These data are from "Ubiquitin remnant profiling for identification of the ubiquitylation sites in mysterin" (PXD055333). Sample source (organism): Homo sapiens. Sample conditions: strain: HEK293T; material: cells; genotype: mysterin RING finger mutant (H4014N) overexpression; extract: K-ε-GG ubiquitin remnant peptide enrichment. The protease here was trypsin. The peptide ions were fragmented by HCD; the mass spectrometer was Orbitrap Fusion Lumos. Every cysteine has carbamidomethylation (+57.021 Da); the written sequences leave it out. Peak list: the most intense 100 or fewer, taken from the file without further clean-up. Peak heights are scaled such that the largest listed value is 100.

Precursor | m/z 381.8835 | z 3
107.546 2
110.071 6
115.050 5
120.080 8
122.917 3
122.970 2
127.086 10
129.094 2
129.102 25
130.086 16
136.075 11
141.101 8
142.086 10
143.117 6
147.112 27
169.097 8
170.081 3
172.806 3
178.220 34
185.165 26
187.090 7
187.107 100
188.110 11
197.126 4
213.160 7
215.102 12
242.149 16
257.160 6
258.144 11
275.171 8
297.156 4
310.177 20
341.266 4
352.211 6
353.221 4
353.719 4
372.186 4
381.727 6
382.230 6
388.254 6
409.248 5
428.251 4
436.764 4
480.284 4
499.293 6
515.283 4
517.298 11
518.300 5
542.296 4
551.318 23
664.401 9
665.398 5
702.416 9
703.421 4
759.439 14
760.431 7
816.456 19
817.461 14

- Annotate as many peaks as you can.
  {"147.11": "y1", "275.17": "y2", "388.25": "y3", "517.30": "y4", "759.44": "y5", "816.46": "y6", "215.10": "b2", "129.10": "y1-H2O", "130.09": "y1-NH3", "257.16": "y2-H2O", "258.14": "y2-NH3", "499.29": "y4-H2O", "310.18": "b3-H2O", "187.11": "a2", "185.17": "internal-VI-CO", "213.16": "internal-VI", "242.15": "internal-LQ", "372.19": "internal-K(gg)E", "542.30": "internal-IGK(gg)E", "188.11": "a2+i", "518.30": "y4+i", "817.46": "y6+i"}

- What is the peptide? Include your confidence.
  DVIGK(gg)ELQK
Assignment confidence: high

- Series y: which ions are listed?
  y1, y2, y3, y4, y5 and y6.

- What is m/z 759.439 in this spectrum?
  m/z 759.439, ion y5, the last 5 residues (KELQK), charge 1+.

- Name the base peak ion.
  The ion a2 gives the peak at m/z 187.107; it corresponds to the first 2 residues (DV), charge 1+, minus CO.